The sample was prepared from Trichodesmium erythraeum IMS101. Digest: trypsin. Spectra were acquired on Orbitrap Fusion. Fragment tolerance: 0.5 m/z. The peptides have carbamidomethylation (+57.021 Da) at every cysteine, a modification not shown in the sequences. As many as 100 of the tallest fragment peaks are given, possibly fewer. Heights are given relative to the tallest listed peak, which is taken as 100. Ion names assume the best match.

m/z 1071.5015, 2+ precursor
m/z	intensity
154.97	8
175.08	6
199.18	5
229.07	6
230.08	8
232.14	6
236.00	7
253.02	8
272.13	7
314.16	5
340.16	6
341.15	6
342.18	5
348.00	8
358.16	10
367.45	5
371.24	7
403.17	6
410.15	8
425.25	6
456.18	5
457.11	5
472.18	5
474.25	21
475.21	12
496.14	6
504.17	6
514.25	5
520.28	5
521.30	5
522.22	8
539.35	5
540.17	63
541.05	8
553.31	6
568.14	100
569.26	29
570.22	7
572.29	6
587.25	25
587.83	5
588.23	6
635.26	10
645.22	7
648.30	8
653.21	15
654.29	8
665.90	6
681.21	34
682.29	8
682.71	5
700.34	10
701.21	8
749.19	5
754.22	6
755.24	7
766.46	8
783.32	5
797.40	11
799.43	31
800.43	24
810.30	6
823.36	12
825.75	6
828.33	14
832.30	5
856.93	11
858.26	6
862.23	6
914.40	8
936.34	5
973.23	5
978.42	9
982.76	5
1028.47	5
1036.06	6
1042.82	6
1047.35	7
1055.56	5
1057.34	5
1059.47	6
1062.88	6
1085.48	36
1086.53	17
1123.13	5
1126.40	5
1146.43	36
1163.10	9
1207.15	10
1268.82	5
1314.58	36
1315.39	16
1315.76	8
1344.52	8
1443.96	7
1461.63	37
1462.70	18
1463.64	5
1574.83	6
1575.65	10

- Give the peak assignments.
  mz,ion
175.08,y1 +R
232.14,y2 +G
474.25,y5 +GGQ
587.25,y6 +I
700.34,y7 +L
799.43,y8 +V
1028.47,y10 +ND
1085.48,y11 +G
1314.58,y14 +GGD
1461.63,y15 +F
1574.83,y16 +L
856.93,y17^2 +H
568.14,b5
681.21,b6 +L
828.33,b7 +F
1057.34,b10 +GGD
456.18,y5-H2O
978.42,y19-H2O^2
810.30,b7-H2O
403.17,a4
540.17,a5
653.21,a6
1086.53,y11+i
1315.39,y14+i
1462.70,y15+i

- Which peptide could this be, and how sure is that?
  (pyro)-QGFDHLFGGDGNDVLIGGQGR [99%]

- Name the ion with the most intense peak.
  m/z: 568.14 | Ion: b5 | Description: the first 5 residues (QGFDH), charge 1+

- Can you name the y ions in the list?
  y1, y2, y5, y6, y7, y8, y10, y11, y14, y15, y16 and y17.

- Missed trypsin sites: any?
  Zero.